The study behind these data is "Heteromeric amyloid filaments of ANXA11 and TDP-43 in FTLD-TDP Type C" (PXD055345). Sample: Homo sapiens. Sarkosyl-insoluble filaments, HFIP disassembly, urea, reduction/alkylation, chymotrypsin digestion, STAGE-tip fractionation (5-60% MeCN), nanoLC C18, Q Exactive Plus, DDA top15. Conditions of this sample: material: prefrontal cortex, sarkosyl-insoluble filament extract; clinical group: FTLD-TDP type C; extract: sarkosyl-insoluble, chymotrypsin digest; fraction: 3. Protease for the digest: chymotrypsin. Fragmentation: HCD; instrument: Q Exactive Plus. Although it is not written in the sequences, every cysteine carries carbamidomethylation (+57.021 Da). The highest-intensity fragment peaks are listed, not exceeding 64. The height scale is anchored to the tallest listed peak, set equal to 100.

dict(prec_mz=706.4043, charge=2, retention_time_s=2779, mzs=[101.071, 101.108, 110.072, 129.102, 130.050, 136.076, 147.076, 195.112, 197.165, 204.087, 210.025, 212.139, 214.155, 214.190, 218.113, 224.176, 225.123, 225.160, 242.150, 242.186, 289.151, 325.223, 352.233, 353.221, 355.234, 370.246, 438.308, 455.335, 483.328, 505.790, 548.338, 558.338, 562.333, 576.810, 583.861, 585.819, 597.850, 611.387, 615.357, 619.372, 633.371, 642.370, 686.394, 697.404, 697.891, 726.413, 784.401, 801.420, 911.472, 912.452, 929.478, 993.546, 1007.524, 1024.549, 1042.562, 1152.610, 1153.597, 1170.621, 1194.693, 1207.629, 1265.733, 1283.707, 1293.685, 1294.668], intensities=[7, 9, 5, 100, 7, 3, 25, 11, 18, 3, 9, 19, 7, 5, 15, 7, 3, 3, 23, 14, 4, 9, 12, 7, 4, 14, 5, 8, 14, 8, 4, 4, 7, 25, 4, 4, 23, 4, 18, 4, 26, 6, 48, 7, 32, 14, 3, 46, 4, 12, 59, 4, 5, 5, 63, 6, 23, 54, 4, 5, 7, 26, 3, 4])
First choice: KIQLQDAGRIAAQ
Estimated probability: 99%
Competing matches: n/a
PTMs: none; Precursor error: -0.2 ppm; Backbone bonds with an ion: 12 of 12; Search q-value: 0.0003; Protein's organism: Homo sapiens; Measured neutral mass: 1410.794 Da; Cleavage: one end was not made by the enzyme; Order not shown by the fragments: none
Peak assignments:
147.076 → y1
218.113 → y2
289.151 → y3
558.338 → y5
615.357 → y6
686.394 → y7
801.420 → y8
929.478 → y9
1042.562 → y10
1170.621 → y11
585.819 → y11++
1283.707 → y12
242.186 → b2
370.246 → b3
483.328 → b4
611.387 → b5
726.413 → b6
505.790 → b9++
562.333 → b10++
1194.693 → b11
597.850 → b11++
1265.733 → b12
633.371 → b12++
130.050 → y1-NH3
784.401 → y8-NH3
911.472 → y9-H2O
912.452 → y9-NH3
1024.549 → y10-H2O
1152.610 → y11-H2O
1153.597 → y11-NH3
576.810 → y11-H2O++
224.176 → b2-H2O
225.160 → b2-NH3
352.233 → b3-H2O
353.221 → b3-NH3
993.546 → b9-NH3
101.108 → a1
214.190 → a2
455.335 → a4
697.404 → prec-H2O++
697.891 → prec-NH3++
214.155 → int. IQ-CO
242.150 → int. IQ
355.234 → int. IQL
101.071 → Imm-Q